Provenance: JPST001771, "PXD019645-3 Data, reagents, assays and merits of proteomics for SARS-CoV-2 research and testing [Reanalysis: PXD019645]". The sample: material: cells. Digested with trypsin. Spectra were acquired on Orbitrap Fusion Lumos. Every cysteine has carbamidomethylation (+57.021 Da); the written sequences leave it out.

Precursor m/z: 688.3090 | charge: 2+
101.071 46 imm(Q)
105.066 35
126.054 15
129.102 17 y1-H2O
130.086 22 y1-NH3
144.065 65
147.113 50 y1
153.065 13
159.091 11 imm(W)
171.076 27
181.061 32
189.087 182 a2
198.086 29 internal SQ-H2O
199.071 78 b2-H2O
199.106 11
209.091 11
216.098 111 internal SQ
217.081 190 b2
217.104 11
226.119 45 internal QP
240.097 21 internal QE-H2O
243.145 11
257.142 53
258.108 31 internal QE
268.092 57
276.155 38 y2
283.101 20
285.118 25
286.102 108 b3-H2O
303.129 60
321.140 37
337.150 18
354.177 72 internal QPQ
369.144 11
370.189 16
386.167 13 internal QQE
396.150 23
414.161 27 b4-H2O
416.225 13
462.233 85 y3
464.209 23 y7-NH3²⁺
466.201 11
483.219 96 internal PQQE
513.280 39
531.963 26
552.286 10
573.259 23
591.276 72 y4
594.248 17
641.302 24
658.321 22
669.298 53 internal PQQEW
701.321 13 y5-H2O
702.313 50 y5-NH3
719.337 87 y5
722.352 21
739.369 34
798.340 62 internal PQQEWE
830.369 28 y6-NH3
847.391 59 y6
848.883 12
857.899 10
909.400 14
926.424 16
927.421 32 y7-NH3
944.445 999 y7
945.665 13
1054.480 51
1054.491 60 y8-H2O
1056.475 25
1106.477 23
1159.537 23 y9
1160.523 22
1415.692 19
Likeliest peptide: DTSQPQQEWEK
Posterior probability: 99%
Competing matches: none
Error: -1.3 ppm | Intensity explained: 74% | Cleavages seen: 8 of 10 | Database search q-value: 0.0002 | Precursor neutral mass: 1374.603 Da